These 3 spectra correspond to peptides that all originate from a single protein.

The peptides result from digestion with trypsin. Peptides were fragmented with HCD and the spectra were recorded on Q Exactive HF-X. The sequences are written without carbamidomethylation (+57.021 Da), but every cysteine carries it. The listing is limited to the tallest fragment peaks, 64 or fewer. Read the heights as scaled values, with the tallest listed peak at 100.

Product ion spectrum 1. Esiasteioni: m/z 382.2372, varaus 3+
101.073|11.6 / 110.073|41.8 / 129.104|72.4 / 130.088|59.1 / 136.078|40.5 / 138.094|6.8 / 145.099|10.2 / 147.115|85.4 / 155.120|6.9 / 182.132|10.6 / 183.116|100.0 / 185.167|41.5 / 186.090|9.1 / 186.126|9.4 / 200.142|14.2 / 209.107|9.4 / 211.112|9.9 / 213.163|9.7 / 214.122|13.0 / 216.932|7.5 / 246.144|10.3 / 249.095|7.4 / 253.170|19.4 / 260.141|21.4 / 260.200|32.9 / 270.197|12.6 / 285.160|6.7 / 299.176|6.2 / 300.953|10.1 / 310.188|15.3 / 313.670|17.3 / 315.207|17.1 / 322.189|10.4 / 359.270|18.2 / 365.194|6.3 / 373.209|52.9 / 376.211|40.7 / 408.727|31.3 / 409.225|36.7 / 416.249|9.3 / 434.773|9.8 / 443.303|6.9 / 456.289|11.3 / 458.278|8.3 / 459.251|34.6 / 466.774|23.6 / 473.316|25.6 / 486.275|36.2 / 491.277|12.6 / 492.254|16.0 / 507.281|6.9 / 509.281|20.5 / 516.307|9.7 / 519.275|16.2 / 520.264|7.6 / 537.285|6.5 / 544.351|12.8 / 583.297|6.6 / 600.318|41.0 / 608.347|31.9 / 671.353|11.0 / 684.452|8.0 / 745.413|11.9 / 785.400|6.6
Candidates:
1) IVTM[+15.9949]QIKPAK	0.99
Peak identities: 101.073 [immonium Q]; 129.104 [y1-H2O]; 130.088 [y1-NH3]; 147.115 [y1]; 185.167 [a2]; 200.142 [y2-H2O]; 213.163 [b2]; 315.207 [y3]; 416.249 [y7++]; 434.773 [y8-CH4SO++]; 443.303 [y4]; 466.774 [y8++]; 516.307 [y9++]; 684.452 [y6]
Further peaks fit a co-eluting peptide: QVTAHVQAYK (3+), giving 509.281 [y4]; 537.285 [b5]; 608.347 [y5]; 745.413 [y6]

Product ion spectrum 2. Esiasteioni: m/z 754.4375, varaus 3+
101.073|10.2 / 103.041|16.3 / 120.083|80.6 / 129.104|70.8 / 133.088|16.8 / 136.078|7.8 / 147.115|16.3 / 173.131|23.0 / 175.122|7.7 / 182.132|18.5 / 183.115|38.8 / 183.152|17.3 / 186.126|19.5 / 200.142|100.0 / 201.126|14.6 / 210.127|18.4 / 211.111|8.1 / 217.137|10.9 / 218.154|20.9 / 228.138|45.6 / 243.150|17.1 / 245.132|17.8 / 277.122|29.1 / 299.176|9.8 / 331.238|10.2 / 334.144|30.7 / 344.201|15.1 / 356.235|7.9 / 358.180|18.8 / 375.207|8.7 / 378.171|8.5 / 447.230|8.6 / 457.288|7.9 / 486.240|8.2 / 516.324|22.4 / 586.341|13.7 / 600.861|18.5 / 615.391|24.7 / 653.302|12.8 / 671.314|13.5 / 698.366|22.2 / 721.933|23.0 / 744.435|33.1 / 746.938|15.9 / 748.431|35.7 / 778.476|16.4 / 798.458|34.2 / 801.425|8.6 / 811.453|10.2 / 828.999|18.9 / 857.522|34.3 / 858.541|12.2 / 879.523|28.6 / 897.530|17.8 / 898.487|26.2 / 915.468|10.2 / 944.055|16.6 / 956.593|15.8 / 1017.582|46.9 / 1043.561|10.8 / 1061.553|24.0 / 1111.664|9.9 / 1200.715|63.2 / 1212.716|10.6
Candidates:
1) QVFETTLGGKPFVIEVGQIAK	0.99
Peak identities: 101.073 [a1]; 120.083 [immonium F]; 129.104 [y1-H2O]; 147.115 [y1]; 186.126 [int GK]; 200.142 [a2]; 201.126 [y2-NH3]; 210.127 [b2-H2O]; 211.111 [b2-NH3]; 217.137 [int PF-CO]; 218.154 [y2]; 228.138 [b2]; 243.150 [int GGK]; 245.132 [int PF]; 277.122 [int FE]; 299.176 [int GQI]; 331.238 [y3]; 344.201 [int PFV]; 356.235 [int LGGK]; 358.180 [b3-NH3]; 375.207 [b3]; 378.171 [int FET]; 457.288 [int PFVI]; 486.240 [b4-H2O]; 516.324 [y5]; 600.861 [y11++]; 615.391 [y6]; 721.933 [y14++]; 744.435 [y7]; 748.431 [precursor-H2O+++]; 778.476 [y15++]; 801.425 [b7-H2O]; 828.999 [y16++]; 857.522 [y8]; 879.523 [y17++]; 915.468 [b9-H2O]; 944.055 [y18++]; 956.593 [y9]; 1017.582 [y19++]; 1043.561 [b10-H2O]; 1200.715 [y11]

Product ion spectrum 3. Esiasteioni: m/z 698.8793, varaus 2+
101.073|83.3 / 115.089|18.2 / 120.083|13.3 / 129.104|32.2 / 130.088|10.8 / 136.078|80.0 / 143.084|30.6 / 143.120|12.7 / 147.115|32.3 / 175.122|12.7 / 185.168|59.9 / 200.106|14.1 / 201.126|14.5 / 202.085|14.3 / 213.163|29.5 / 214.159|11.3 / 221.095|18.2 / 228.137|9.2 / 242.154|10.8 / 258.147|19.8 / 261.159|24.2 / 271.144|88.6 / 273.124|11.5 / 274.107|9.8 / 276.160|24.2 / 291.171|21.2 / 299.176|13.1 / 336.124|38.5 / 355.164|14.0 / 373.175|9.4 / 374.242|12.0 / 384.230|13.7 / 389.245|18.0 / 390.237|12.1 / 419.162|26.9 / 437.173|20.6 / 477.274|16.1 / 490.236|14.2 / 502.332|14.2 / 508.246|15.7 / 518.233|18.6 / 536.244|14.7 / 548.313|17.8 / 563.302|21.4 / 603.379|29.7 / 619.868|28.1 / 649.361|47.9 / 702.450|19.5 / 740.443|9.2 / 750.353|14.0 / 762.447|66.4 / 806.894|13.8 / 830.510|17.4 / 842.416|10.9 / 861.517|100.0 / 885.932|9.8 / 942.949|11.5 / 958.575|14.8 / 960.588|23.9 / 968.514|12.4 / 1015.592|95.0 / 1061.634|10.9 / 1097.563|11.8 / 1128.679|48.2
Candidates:
1) YGDTVVLTASVGSK	0.99
Peak identities: 129.104 [y1-H2O]; 130.088 [y1-NH3]; 136.078 [immonium Y]; 147.115 [y1]; 221.095 [b2]; 258.147 [int ASV]; 274.107 [int GDT]; 291.171 [y3]; 336.124 [b3]; 373.175 [int GDTV]; 390.237 [y4]; 419.162 [b4-H2O]; 437.173 [b4]; 477.274 [y5]; 508.246 [a5]; 518.233 [b5-H2O]; 536.244 [b5]; 548.313 [y6]; 649.361 [y7]; 762.447 [y8]; 861.517 [y9]; 960.588 [y10]; 1061.634 [y11]

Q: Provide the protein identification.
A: Polyribonucleotide nucleotidyltransferase (pnp, A0A1D2KHP7, Brochothrix thermosphacta).

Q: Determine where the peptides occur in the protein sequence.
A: QVFETTLGGKPFVIEVGQIAK (5-25), YGDTVVLTASVGSK (35-48), IVTMQIKPAK (559-568).

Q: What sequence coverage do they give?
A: Residues covered: 45; residues in the protein: 703; coverage: 6%.